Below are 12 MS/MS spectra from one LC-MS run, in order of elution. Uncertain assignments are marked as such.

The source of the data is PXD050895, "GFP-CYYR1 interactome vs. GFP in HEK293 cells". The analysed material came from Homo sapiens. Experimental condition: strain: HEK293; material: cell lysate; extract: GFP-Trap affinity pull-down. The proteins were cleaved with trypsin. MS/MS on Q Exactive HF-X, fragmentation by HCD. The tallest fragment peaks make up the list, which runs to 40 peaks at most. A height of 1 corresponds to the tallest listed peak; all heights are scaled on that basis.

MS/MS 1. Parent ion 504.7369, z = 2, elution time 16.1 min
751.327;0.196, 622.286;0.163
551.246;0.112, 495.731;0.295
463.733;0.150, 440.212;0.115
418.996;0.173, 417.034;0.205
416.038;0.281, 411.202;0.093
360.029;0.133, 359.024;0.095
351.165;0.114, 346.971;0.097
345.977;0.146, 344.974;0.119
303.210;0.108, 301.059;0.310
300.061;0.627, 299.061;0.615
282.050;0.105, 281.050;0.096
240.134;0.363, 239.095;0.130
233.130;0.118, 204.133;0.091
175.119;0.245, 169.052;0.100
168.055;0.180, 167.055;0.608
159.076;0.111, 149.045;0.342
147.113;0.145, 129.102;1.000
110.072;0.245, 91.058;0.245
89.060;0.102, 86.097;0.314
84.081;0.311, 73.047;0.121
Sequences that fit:
  EKEAAEM[Oxidation]GK (high)
Matched peaks:
y1	147.11
y2	204.13
y3	351.17
y5	551.25
y6	622.29
y7	751.33
y8²⁺	440.21
y1-H2O	129.10
b2-H2O	240.13
prec-H2O²⁺	495.73
imm(K-NH3)	84.08

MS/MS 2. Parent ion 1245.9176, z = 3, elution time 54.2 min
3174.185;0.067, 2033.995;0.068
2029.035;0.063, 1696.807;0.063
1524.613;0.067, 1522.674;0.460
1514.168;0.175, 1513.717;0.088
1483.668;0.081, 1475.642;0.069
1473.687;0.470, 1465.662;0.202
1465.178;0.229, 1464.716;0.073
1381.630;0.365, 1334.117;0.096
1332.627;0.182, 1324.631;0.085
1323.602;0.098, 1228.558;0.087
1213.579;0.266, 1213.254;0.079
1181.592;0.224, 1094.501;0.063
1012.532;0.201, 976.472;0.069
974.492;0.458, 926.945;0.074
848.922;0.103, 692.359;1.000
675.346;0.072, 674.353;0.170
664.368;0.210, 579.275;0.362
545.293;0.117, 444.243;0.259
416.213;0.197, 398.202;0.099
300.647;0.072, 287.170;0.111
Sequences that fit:
  TGKEYIPGQPPLSQSSDSS[Phospho]PTRNSEPAGLETPEAK (low)
  TGKEYIPGQPPLSQSSDS[Phospho]SPTRNSEPAGLETPEAK (very low)
  TGKEYIPGQPPLSQSSDSSPTRNS[Phospho]EPAGLETPEAK (very low)
Too few site-determining ions to place the modification firmly.
Matched peaks (top candidate):
y4	444.24
y5	545.29
y10	1012.53
y16²⁺	848.92
y26²⁺	1381.63
y29²⁺	1522.67
b3	287.17
b4	416.21
b5	579.28
b6	692.36
b9	974.49
y13-H2O	1324.63
y18-H3PO4²⁺	926.95
y26-H3PO4²⁺	1332.63
y28-H2O²⁺	1465.18
y28-NH3²⁺	1465.66
y29-H3PO4²⁺	1473.69
y29-NH3²⁺	1514.17
b4-H2O	398.20
b6-H2O	674.35
a6	664.37
prec-H3PO4³⁺	1213.25
prec-H3PO4³⁺+i	1213.58

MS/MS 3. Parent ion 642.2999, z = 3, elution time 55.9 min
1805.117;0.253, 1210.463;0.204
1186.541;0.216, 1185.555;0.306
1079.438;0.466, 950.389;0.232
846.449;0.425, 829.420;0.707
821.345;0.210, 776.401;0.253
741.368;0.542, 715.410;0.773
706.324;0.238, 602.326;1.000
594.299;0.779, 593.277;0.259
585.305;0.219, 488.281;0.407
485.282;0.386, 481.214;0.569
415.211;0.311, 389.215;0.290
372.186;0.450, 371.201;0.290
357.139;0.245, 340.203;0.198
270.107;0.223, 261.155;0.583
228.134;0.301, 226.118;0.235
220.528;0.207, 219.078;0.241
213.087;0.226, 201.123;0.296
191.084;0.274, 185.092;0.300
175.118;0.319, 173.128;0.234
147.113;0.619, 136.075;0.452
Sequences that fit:
  MSMKEVDEQ[Deamidated]MLNVQNK (fairly high)
Matched peaks:
y1	147.11
y2	261.16
y3	389.22
y4	488.28
y5	602.33
y6	715.41
y7	846.45
b2	219.08
b6	706.32
b7	821.35
b8	950.39
b9	1079.44
b10	1210.46
y3-H2O	371.20
y3-NH3	372.19
y5-NH3	585.31
y7-NH3	829.42
y7-NH3²⁺	415.21
a2	191.08
int(LN)	228.13

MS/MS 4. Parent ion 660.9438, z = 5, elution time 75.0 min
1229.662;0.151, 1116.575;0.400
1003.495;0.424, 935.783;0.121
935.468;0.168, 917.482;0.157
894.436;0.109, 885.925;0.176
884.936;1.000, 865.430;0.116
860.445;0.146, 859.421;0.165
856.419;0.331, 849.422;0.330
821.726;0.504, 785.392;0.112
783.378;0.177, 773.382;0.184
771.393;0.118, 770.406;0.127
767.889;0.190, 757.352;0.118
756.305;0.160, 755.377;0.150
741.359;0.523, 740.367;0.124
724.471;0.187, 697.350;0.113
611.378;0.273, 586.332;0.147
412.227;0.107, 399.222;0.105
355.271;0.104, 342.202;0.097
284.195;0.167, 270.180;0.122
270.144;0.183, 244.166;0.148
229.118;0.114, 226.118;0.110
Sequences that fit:
  LVGILDILDEENRLPQPSDQHFTSAVHQK as its M+1 isotope (very low)
  LVGILDILDEEN[Deamidated]RLPQPSDQHFTSAVHQK (very low)
  LVGILDILDEENRLPQ[Deamidated]PSDQHFTSAVHQK (very low)
Matched peaks (top candidate):
y3	412.23
y7	770.41
y8	917.48
y13²⁺	741.36
y18³⁺	697.35
y19³⁺	740.37
y20³⁺	783.38
y21³⁺	821.73
y22³⁺	859.42
y24³⁺	935.47
b3	270.18
b6	611.38
b7	724.47
int(GIL)	284.20
int(ILD)	342.20
int(GILD)	399.22

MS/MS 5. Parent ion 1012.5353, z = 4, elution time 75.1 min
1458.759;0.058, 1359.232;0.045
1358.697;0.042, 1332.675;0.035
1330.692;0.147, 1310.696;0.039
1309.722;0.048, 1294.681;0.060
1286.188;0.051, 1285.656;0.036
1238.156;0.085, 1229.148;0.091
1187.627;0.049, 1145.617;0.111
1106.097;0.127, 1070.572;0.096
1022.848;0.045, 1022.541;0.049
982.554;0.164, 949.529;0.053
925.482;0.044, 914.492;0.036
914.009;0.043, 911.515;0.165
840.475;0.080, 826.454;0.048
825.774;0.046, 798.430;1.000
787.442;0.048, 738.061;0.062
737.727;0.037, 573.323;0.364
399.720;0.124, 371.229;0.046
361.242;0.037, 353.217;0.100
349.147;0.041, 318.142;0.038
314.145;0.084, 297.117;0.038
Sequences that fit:
  GVTIPYRPKPSSSPVIFAGGQAYTIQGQYAIPQPDLTK as its M+1 isotope (medium)
  GVTIPYRPKPSSSPVIFAGGQAYTIQ[Deamidated]GQYAIPQPDLTK (very low)
Either deamidation, or the instrument picked a heavier isotope.
Matched peaks (top candidate):
y3	361.24
y5	573.32
y7	798.43
y7²⁺	399.72
y8	911.52
y9	982.55
y10	1145.62
y12	1330.69
y13	1458.76
b4	371.23
b7	787.44
b16²⁺	840.48
b17²⁺	914.01
b18²⁺	949.53
b21²⁺	1070.57
b22²⁺	1106.10
b22³⁺	737.73
b23²⁺	1187.63
b24²⁺	1238.16
b24³⁺	825.77
b25²⁺	1294.68
b4-H2O	353.22
b24-H2O²⁺	1229.15
b25-NH3²⁺	1286.19
int(QGQ)	314.15
int(GQY)	349.15
b22³⁺+i	738.06

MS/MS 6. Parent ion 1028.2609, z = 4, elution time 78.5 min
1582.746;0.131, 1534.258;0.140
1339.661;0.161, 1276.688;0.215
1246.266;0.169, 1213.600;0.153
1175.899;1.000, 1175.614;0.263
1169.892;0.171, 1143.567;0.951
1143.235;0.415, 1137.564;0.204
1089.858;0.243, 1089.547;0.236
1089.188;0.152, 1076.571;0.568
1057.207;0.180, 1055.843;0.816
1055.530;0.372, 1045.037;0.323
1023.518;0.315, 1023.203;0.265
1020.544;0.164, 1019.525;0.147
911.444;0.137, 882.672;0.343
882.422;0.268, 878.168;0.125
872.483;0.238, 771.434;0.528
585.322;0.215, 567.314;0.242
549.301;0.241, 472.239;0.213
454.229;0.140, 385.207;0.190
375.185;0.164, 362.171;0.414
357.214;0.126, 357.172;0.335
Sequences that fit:
  TVSSPIPYTPS[Phospho]PSSSRPISPGLSYASHTVGFTPPTSLTR (very low)
  TVSSPIPYTPSPSSSRPIS[Phospho]PGLSYASHTVGFTPPTSLTR (very low)
  TVSSPIPYT[Phospho]PSPSSSRPISPGLSYASHTVGFTPPTSLTR (very low)
  TVSSPIPYTPSPS[Phospho]SSRPISPGLSYASHTVGFTPPTSLTR (very low)
Too few site-determining ions to place the modification firmly.
Matched peaks (top candidate):
y7	771.43
y8	872.48
y10	1076.57
y12	1276.69
y17²⁺	911.44
y20²⁺	1045.04
y29²⁺	1534.26
y30²⁺	1582.75
y30³⁺	1055.53
y31³⁺	1089.19
y32³⁺	1143.57
y33³⁺	1175.90
y34³⁺	1213.60
b4	375.19
b5	472.24
b6	585.32
b4-H2O	357.17
b5-H2O	454.23
b6-H2O	567.31
int(PYT)	362.17
int(SSPI)	385.21

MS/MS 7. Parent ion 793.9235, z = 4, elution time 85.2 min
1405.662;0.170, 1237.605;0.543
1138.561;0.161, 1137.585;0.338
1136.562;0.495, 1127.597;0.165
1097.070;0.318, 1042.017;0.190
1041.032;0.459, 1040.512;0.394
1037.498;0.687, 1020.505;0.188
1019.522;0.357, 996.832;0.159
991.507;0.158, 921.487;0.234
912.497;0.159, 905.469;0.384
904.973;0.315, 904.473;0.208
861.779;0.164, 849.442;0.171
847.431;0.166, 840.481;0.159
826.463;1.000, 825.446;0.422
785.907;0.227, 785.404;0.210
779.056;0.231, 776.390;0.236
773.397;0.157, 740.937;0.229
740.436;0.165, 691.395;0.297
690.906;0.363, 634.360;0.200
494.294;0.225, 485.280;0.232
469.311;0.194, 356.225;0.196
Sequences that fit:
  KNIILEEGKEILVGDVGQTVD[Dehydrated]DPYATFVK (very low)
  KNIILEEGKEILVGDVGQTVDD[Dehydrated]PYATFVK (very low)
Too few site-determining ions to place the modification firmly.
Matched peaks (top candidate):
y4	494.29
y7	825.45
y9	1037.50
y10	1136.56
y11	1237.61
b3	356.23
b4	469.31
b7	840.48
b11²⁺	634.36
b12²⁺	690.91
b13²⁺	740.44
b15²⁺	826.46
y13-NH3	1405.66
b13²⁺+i	740.94

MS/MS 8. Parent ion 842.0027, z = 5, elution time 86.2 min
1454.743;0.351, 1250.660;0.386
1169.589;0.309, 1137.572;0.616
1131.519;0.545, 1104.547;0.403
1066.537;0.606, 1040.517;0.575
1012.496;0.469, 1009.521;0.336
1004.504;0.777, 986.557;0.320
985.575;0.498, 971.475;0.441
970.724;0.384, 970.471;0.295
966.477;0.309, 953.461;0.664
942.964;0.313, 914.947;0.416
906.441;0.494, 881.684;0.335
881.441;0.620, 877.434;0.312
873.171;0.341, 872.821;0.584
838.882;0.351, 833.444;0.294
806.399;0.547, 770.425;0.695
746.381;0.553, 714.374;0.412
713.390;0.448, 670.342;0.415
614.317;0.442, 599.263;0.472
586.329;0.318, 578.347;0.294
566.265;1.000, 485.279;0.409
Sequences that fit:
  SGYQDM[Oxidation]PEYENFRHLLQAPVDDAQEILHSRFPMPR as its M+3 isotope (low)
  SGYQDMPEYENFRHLLQAPVDDAQEILHSRFPM[Oxidation]PR as its M+3 isotope (very low)
Too few site-determining ions to place the modification firmly.
Matched peaks (top candidate):
y15²⁺	906.44
y17²⁺	1004.50
y8-H2O	1009.52

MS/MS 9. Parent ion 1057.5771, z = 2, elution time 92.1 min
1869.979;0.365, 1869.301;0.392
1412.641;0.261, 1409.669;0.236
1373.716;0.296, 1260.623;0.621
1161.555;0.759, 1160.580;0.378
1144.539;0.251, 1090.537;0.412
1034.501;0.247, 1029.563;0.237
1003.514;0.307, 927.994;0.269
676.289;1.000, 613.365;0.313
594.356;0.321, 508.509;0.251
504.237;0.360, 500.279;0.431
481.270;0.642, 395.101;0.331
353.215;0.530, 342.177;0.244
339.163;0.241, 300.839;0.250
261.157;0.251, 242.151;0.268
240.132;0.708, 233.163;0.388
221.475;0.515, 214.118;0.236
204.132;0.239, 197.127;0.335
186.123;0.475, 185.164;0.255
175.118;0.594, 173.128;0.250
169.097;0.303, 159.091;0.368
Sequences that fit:
  IFPAALQLVASGTVQ[Deamidated]LGENGK (fairly high)
Matched peaks:
y2	204.13
y5	504.24
y10	1003.51
y11	1090.54
y12	1161.56
y13	1260.62
y14	1373.72
b2	261.16
b5	500.28
b6	613.37
y2-H2O	186.12
y12-NH3	1144.54
a2	233.16
int(PAA)	240.13
int(PAAL)	353.22
int(PAALQ)	481.27
int(PAALQL)	594.36

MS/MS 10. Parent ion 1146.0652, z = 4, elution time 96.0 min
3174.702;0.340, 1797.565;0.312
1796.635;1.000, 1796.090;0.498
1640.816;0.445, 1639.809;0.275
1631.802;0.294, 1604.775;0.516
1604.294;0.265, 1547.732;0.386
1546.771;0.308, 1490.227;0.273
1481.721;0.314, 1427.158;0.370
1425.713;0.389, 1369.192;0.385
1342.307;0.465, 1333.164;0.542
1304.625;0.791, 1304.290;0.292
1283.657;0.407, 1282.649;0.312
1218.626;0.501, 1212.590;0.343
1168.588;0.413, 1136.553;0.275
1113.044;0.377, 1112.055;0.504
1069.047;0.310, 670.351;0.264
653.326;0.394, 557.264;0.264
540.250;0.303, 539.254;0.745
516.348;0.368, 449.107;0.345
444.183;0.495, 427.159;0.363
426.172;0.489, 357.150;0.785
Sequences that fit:
  NNQSIIFENNQADLENATEVLSGYLERDISQDSLQDIKQK as its M+1 isotope (fairly high)
Matched peaks:
y4	516.35
y19²⁺	1112.06
y20²⁺	1168.59
y22²⁺	1282.65
y23²⁺	1333.16
y25²⁺	1425.71
y26²⁺	1490.23
y27²⁺	1546.77
y28²⁺	1604.29
y29²⁺	1639.81
y34³⁺	1304.29
b3	357.15
b4	444.18
b5	557.26
b6	670.35
y26-NH3²⁺	1481.72
b4-H2O	426.17
b4-NH3	427.16
b5-H2O	539.25
b5-NH3	540.25
b6-NH3	653.33
y34³⁺+i	1304.63

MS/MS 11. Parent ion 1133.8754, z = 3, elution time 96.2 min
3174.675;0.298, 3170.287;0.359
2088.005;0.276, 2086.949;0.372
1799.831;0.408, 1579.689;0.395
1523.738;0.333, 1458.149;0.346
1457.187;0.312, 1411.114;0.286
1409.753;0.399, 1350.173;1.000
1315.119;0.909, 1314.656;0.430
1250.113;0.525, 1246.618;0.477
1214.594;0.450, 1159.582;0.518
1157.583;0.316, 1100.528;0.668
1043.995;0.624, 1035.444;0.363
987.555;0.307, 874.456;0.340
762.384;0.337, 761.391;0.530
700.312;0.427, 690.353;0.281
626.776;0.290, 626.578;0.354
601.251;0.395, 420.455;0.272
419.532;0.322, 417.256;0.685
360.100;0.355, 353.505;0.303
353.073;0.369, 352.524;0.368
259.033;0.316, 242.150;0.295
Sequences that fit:
  GAIDEDVAEADIISTVEFNYSGDLLATGDKGGR as its M+1 isotope (high)
Matched peaks:
y4	417.26
y7	690.35
y8	761.39
y10	987.56
y13	1246.62
y15	1523.74
y15²⁺	762.38
y17	1799.83
y20²⁺	1044.00
y21²⁺	1100.53
y23²⁺	1214.59
y24²⁺	1250.11
y25²⁺	1314.66
y26²⁺	1350.17
y28²⁺	1457.19
b3	242.15
b6	601.25
b7	700.31
int(DED)	360.10

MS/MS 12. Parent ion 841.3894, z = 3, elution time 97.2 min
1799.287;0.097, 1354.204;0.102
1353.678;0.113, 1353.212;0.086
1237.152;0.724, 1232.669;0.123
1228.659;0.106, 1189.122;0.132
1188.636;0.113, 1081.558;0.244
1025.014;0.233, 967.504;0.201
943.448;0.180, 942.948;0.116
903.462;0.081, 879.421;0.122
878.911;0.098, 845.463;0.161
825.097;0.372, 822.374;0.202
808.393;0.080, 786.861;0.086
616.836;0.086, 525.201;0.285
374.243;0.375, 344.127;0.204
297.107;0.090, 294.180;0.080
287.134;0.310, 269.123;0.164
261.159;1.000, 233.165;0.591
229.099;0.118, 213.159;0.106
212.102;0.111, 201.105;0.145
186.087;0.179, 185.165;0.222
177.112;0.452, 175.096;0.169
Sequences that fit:
  DQHDTFFLRDPAEALQLPMDY (fairly high)
Matched peaks:
y2	297.11
y4	525.20
y7	879.42
b13²⁺	786.86
b14²⁺	822.37
b15²⁺	878.91
b16²⁺	942.95
b16²⁺+i	943.45